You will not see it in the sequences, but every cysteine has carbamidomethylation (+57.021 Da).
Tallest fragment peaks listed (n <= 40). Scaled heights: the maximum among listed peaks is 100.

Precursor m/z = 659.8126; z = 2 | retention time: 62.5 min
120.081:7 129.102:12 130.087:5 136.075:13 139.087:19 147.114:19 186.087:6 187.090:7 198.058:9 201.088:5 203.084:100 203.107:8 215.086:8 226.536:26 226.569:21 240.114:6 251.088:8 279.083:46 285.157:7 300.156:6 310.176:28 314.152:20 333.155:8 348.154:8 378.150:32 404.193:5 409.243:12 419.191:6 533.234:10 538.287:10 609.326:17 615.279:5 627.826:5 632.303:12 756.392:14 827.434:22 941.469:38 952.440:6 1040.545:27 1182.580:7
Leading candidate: M(ox)MVNAFAEVYK
Assignment confidence: low
Not ruled out: MM(ox)VNAFAEVYK - low
Localization is not certain.
Interpreted peaks, assuming the first:
120.081  F immonium
129.102  y1-H2O
130.087  y1-NH3
136.075  Y immonium
147.114  y1
186.087  int NA
201.088  int AE
215.086  b2-CH4SO
251.088  a2
279.083  b2
285.157  int VNA
300.156  int AEV
310.176  y2
314.152  b3-CH4SO
333.155  int NAF
348.154  int FAE
378.150  b3
404.193  int NAFA
409.243  y3
419.191  int AFAE
538.287  y4
609.326  y5
756.392  y6
827.434  y7
941.469  y8
1040.545  y9

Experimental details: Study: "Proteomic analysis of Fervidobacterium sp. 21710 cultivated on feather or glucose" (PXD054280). Sample details: organism: Fervidobacterium sp; strain: DSM 21710; genome: CP126500. enzyme=trypsin. Tandem mass spectra were obtained on Orbitrap Exploris 480.